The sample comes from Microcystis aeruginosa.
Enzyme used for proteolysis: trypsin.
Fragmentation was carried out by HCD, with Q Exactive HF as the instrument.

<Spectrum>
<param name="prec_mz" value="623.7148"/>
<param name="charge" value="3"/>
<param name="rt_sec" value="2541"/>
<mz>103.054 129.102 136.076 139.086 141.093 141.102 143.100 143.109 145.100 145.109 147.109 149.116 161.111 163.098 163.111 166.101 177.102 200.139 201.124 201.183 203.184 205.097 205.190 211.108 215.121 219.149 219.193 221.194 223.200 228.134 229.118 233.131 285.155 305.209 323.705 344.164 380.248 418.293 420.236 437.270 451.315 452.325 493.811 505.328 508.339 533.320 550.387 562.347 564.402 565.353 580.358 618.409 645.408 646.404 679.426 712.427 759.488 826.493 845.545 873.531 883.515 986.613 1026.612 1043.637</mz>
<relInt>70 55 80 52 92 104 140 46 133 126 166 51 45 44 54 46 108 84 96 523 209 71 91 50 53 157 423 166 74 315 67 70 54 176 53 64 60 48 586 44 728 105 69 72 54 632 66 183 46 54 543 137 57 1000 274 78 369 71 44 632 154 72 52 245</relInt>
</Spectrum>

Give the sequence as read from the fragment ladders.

The precursor appears at m/z 623.7148 with charge 3+; its neutral mass is 1868.123 Da.

For the y series, read from the C-terminus and start from water plus a proton (19.018):
y1 451.315: +432.297 = K(+304.21)
y2 580.358: +129.043 = E
y3 679.426: +99.068 = V
y4 826.493: +147.067 = F
y5 883.515: +57.022 = G
Remaining mass between the last y ion and MH+: 985.61 = an unresolved gap

From a start of one proton (1.007), the b ions read from the N-terminal end:
b1 420.236: +419.229 = D with the terminal +304.21
b2 533.320: +113.084 = L/I
b3 646.404: +113.084 = L/I
b4 759.488: +113.084 = L/I
b5 873.531: +114.043 = N
b6 986.613: +113.082 = L/I
b7 1043.637: +57.024 = G

The peptide matched here is [iTRAQ8plex]-DLLLNLGFVEK[iTRAQ8plex]; its mass is calculated as 1868.123 Da. These steps cannot tell L from I.

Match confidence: secure
Peak labels: GF-CO internal (177.102) | LN-CO internal (200.139) | VE-CO internal (201.124) | GF internal (205.097) | VE-H2O internal (211.108) | LN internal (228.134) | VE internal (229.118) | NLG internal (285.155) | intact tag (305.209) | b1 (420.236) | y1 (451.315) | a2 (505.328) | b2 (533.320) | y2-H2O (562.347) | y2 (580.358) | a3 (618.409) | b3 (646.404) | y3 (679.426) | b4 (759.488) | y4 (826.493) | b5 (873.531) | y5 (883.515) | b6 (986.613) | b7-NH3 (1026.612) | b7 (1043.637)